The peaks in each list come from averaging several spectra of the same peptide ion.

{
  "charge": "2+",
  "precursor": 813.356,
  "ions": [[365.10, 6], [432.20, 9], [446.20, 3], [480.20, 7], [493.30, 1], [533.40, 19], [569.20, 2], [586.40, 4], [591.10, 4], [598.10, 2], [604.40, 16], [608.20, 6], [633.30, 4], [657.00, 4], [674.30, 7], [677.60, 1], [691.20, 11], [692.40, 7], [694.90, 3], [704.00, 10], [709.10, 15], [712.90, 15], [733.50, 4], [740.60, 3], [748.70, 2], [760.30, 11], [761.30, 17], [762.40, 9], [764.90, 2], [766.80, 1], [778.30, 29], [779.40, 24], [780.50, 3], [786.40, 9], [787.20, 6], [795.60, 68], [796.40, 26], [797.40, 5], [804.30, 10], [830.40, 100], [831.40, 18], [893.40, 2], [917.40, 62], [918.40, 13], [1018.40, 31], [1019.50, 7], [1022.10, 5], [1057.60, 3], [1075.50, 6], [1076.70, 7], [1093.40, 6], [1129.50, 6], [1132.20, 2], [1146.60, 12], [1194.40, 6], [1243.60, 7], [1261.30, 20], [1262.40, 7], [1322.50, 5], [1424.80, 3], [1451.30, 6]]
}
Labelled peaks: 432.20 y3 +QER, 533.40 y4 +T, 604.40 y5 +A, 733.50 y6 +E, 830.40 y7 +P, 917.40 y8 +S, 1018.40 y9 +T, 1146.60 y10 +Q, 1261.30 y11 +D, 1424.80 y12 +Y, 712.90 y12^2, 365.10 b3 +NSY, 480.20 b4 +D, 608.20 b5 +Q, 709.10 b6 +T, 893.40 b8 +SP, 1093.40 b10 +EA, 1194.40 b11 +T, 1322.50 b12 +Q, 586.40 y5-18, 1129.50 y10-17, 1243.60 y11-18, 704.00 y12-18^2, 591.10 b5-17, 691.20 b6-18, 778.30 b7-18, 1075.50 b10-18, 804.30 parent-18^2, 831.40 y7 isotope, 918.40 y8 isotope, 1019.50 y9 isotope, 1262.40 y11 isotope
Candidates, best first:
1. NSYDQTSPEATQER, 99%
Modifications: none
Elemental formula: C65H100N20O29
Share of listed intensity explained: 66%
Cleavages seen: 11 of 13
Order not fixed by the main ion series: N1-S2, E13-R14

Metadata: Source organism: Schizosaccharomyces pombe. Peptides were fragmented with CID. Fragments were measured at unit resolution, so match them within 0.5 m/z.